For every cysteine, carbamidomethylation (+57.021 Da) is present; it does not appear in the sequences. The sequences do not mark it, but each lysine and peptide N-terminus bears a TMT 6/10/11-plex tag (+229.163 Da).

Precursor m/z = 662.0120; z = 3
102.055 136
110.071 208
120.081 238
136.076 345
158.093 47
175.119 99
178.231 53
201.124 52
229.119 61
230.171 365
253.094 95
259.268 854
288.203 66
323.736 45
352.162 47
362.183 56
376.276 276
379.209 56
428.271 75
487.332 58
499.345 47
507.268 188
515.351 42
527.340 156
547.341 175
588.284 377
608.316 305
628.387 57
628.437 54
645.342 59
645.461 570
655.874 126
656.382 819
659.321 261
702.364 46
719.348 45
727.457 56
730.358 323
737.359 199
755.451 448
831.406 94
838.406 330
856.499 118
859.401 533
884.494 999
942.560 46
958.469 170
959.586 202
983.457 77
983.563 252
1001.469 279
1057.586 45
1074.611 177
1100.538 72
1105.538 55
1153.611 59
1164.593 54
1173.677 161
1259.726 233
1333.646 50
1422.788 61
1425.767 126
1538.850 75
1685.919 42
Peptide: PTVEVEVYTETGAFGR (secure, 99%)
PTMs: only the fixed ones; Molecular formula: C86[13C]4H139N20[15N]O29; Theoretical neutral mass: 1983.0152 Da; Precursor error: -0.5 ppm; Bond coverage: 12 of 15; From protein: Enolase (eno, P37869); Position in protein: 19-34; Organism: Bacillus subtilis; Measured neutral mass: 1983.014 Da; Termini: one end was not made by the enzyme; Order not fixed by the main ion series: P1-T2, G12-A13, F14-G15
Marked peaks: immonium E at 102.055; immonium F at 120.081; immonium Y at 136.076; y1-NH3 at 158.093; y1 at 175.119; TV internal at 201.124; VE internal at 229.119; intact tag at 230.171; y3-NH3 at 362.183; y3 at 379.209; b2 at 428.271; a3 at 499.345; y5 at 507.268; b3 at 527.340; y6 at 608.316; a4 at 628.387; b4 at 656.382; y7-H2O at 719.348; a5 at 727.457; y7 at 737.359; b5 at 755.451; y8 at 838.406; a6 at 856.499; b6 at 884.494; y9-H2O at 983.457; b7 at 983.563; y9 at 1001.469; y10 at 1100.538

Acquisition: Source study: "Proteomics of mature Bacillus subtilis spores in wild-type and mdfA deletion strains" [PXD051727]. Organism of origin: Bacillus subtilis PY79. Sample conditions: strain: PY79; material: mature spores; extract: high pH reversed-phase peptide fraction; fraction: 2. The digesting enzyme was trypsin. The experiment used Orbitrap Fusion as its mass spectrometer.